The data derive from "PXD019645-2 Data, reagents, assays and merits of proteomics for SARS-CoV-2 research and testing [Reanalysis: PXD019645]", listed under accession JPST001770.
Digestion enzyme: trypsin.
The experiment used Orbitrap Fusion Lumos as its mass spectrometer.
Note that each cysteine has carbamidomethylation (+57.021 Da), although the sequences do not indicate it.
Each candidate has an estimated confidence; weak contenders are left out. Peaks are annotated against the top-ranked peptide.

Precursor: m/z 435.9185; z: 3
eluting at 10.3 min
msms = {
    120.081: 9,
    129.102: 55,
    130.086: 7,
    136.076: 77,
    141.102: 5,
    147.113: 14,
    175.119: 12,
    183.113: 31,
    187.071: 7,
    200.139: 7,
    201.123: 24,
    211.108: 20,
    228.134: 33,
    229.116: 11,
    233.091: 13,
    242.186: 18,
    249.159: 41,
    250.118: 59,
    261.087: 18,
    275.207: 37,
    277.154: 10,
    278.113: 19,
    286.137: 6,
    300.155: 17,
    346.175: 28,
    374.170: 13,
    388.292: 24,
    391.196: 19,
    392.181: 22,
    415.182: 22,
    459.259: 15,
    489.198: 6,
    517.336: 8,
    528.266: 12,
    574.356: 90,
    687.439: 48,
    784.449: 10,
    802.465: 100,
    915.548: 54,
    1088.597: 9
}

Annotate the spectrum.
147.113 (y_1 +K), 275.207 (y_2 +K), 388.292 (y_3 +I), 517.336 (y_4 +E), 574.356 (y_5 +G), 687.439 (y_6 +I), 802.465 (y_7 +D), 915.548 (y_8 +L), 228.134 (b_2 +LN), 391.196 (b_3 +Y), 129.102 (y_1-H2O), 130.086 (y_1-NH3), 784.449 (y_7-H2O), 211.108 (b_2-NH3), 374.170 (b_3-NH3), 200.139 (a_2), 187.071 (internal-GE), 201.123 (internal-LD-CO), 229.116 (internal-LD), 242.186 (internal-IK), 249.159 (internal-YL-CO), 250.118 (internal-NY-CO), 277.154 (internal-YL), 278.113 (internal-NY), 286.137 (internal-DIG), 300.155 (internal-IGE), 392.181 (internal-YLD), 415.182 (internal-DIGE), 136.076 (immonium Y)

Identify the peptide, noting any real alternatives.
LNYLDIGEIKK (confidence 0.99)

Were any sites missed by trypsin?
1 (after K10).

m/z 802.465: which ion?
The peak at m/z 802.465 is y_7: the last 7 residues (DIGEIKK), charge 1+.

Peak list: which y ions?
y1, y2, y3, y4, y5, y6, y7 and y8.